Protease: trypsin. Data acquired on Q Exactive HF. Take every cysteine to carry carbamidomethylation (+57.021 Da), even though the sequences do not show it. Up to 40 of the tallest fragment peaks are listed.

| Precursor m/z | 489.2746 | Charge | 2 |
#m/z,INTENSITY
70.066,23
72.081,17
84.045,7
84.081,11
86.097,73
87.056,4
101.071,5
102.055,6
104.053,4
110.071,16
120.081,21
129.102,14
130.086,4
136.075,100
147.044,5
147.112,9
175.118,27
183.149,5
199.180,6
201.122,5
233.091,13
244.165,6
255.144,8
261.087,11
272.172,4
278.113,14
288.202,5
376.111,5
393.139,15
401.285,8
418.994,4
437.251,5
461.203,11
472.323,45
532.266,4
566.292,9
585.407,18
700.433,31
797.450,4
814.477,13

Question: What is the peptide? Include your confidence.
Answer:
  YNDIALLR	very strong, 99%

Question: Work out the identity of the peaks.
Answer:
  136.075 immonium Y
  86.097 immonium L/I
  472.323 y4
  700.433 y6
  175.118 y1
  585.407 y5
  393.139 b3
  278.113 b2
  814.477 y7
  261.087 b2-NH3
  401.285 y3
  376.111 b3-NH3
  288.202 y2
  87.056 immonium N
  797.450 y7-NH3

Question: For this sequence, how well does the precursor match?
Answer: +0.5 ppm, based on a calculated m/z of 489.2744.